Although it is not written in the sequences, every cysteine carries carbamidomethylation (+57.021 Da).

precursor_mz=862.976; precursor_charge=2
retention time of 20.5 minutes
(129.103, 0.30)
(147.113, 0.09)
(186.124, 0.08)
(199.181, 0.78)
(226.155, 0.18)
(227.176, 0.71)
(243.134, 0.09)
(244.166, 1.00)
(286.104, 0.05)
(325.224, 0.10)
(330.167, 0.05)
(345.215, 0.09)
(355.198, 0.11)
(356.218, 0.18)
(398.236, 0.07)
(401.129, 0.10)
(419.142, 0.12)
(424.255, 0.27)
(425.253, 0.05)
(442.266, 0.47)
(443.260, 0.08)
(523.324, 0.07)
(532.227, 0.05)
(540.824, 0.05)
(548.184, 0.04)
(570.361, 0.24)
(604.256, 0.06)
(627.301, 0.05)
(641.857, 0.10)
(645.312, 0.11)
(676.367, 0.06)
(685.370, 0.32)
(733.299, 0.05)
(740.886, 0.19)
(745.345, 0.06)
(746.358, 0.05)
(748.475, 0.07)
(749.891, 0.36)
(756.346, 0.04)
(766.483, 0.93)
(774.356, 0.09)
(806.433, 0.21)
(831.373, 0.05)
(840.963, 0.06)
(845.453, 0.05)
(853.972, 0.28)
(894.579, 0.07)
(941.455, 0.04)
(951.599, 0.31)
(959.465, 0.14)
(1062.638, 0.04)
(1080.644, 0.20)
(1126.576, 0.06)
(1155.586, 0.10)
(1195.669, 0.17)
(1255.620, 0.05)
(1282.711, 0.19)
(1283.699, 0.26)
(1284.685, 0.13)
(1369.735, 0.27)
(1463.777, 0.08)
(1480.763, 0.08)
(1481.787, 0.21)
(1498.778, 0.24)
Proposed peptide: LLESSDEGKPVKPTPK [0.99]
Calculated monoisotopic mass: 1723.9356 Da
Bonds covered: 14 of 15
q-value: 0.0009
Precursor neutral mass: 1723.937 Da
Residues whose order the peaks leave open: P10-V11
Peak assignments:
y1	147.113
y2	244.166
y3	345.215
y4	442.266
y5	570.361
y7	766.483
y8	894.579
y9	951.599
y10	1080.644
y10++	540.824
y11	1195.669
y12	1282.711
y12++	641.857
y13	1369.735
y13++	685.370
y14	1498.778
y14++	749.891
y15++	806.433
b2	227.176
b3	356.218
b6	645.312
b7	774.356
b8	831.373
b9	959.465
b11	1155.586
b14	1481.787
y1-H2O	129.103
y2-H2O	226.155
y4-H2O	424.255
y7-H2O	748.475
y10-H2O	1062.638
y13-H2O++	676.367
y14-H2O	1480.763
y14-H2O++	740.886
b6-H2O	627.301
b7-H2O	756.346
b9-H2O	941.455
b14-H2O	1463.777
a2	199.181
a7	746.358
parent-H2O++	853.972
internal GK	186.124
internal LE	243.134
internal KPV	325.224
internal LES	330.167
internal ESSD	419.142
internal PVKPT	523.324

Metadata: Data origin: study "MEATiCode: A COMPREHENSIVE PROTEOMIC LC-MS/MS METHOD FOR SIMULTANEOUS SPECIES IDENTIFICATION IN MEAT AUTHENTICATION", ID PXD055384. The sample: extract: ammonium bicarbonate protein extract, tryptic digest. The enzyme used for digestion was trypsin. Instrument: Q Exactive, HCD.